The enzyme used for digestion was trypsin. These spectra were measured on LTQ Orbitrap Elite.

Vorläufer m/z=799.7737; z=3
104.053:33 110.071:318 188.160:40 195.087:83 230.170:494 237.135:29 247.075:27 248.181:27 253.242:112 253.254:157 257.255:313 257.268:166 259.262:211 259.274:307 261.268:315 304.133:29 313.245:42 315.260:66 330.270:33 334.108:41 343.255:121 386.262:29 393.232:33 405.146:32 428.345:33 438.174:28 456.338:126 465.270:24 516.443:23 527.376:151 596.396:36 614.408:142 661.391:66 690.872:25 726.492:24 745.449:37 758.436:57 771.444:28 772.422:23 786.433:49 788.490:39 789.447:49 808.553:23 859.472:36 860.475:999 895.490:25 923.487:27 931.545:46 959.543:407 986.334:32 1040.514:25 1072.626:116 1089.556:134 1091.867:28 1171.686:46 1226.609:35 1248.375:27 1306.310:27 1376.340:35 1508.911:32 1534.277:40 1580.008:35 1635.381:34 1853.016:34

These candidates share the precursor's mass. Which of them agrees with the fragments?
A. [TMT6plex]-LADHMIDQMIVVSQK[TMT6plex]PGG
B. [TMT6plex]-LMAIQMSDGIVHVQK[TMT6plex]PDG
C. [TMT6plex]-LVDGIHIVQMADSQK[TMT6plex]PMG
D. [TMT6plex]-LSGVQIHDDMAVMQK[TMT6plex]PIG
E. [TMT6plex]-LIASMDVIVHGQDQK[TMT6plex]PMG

E ([TMT6plex]-LIASMDVIVHGQDQK[TMT6plex]PMG). How many b and y ions does each candidate match? 1 for A, 2 for B, 4 for C, 2 for D and 14 for E.

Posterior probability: 99%
Matched peaks: y3+ = 304.133 | y4+ = 661.391 | y5+ = 789.447 | y8+ = 1089.556 | y9+ = 1226.609 | b1+ = 343.255 | b2+ = 456.338 | b3+ = 527.376 | b4+ = 614.408 | b5+ = 745.449 | b6+ = 860.475 | b7+ = 959.543 | b8+ = 1072.626 | b9+ = 1171.686 | y5-NH3+ = 772.422 | b4-H2O+ = 596.396 | a1+ = 315.260 | a2+ = 428.345 | a7+ = 931.545 | HG internal = 195.087 | VH internal = 237.135 | MD internal = 247.075 | SMD internal = 334.108 | ASMD internal = 405.146 | HGQD internal = 438.174 | immonium M = 104.053 | immonium H = 110.071 | intact tag = 230.170